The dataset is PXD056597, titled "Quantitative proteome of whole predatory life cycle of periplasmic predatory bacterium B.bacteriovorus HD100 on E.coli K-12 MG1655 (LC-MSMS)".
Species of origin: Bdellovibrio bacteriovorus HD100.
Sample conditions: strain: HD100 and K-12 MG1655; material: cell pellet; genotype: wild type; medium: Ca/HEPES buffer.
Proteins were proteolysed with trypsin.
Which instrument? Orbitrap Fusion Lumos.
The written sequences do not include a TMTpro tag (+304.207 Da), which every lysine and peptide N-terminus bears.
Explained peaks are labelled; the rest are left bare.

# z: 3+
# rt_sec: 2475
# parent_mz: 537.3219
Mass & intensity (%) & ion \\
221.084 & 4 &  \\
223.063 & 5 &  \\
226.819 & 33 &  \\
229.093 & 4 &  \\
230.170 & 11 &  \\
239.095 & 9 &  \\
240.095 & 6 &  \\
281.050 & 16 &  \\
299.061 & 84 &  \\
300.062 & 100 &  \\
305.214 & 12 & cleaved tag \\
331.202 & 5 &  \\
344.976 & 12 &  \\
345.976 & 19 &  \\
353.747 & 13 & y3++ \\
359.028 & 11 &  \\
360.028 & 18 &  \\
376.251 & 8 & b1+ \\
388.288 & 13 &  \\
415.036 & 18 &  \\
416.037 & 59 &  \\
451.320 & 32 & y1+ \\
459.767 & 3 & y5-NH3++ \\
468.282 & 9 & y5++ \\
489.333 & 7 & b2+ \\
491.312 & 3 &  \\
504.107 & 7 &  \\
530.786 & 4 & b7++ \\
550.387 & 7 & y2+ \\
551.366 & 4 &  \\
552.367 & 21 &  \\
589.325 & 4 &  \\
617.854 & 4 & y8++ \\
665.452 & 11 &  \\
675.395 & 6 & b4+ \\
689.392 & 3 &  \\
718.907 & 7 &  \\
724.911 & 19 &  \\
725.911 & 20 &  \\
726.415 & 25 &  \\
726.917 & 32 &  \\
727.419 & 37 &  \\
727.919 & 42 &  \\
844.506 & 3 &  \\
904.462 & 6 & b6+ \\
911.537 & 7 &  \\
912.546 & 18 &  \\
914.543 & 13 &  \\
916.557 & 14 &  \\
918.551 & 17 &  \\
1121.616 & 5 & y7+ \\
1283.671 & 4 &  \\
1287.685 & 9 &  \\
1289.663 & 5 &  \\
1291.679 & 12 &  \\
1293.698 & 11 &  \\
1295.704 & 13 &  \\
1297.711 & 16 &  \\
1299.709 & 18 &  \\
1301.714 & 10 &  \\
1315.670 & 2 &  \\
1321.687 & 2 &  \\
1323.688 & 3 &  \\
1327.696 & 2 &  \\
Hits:
#1 AIGENDRVK: 90%
Mods: only the fixed ones
Elemental formula: C57[13C]14H122N16[15N]4O21
Theoretical neutral mass: 1608.9444 Da
Mass error: -0.4 ppm
Intensity explained: 12%
Bonds covered: 6 of 8
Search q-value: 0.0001
Protein match: DNA polymerase III subunit delta (Bd1464, Q6MN02)
Residues: 218-226
Organism: Bdellovibrio bacteriovorus
Measured neutral mass: 1608.944 Da